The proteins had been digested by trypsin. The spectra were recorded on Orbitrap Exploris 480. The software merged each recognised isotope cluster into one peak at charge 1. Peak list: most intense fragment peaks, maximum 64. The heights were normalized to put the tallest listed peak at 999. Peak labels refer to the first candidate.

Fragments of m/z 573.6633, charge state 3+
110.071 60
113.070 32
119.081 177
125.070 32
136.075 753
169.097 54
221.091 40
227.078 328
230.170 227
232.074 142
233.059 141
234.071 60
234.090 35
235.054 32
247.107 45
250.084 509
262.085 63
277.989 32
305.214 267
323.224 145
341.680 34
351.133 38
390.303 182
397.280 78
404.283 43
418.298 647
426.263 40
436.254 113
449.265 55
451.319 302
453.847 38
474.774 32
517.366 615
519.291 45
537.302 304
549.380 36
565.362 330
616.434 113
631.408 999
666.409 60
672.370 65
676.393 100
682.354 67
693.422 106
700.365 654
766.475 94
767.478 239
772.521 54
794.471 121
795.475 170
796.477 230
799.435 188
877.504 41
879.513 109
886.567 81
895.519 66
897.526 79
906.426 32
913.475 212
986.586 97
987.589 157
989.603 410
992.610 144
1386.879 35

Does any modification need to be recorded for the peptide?
Yes, a TMTpro tag on the N-terminus and a TMTpro tag on K9.

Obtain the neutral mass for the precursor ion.
The m/z less the proton mass (1.00728), all multiplied by 3, is 1717.968 Da.

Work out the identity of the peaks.
y1 451.319
y2 565.362
y3 693.422
b1 436.254
b2 537.302
b3 700.365
b4 799.435
b5 913.475
y3-NH3 676.393
b2-H2O 519.291
b3-H2O 682.354
a3 672.370
immonium Y 136.075
tag ion 305.214

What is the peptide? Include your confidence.
[TMTpro]-MTYVNLQNK[TMTpro]
Confidence: 0.99
Alternative assignments: none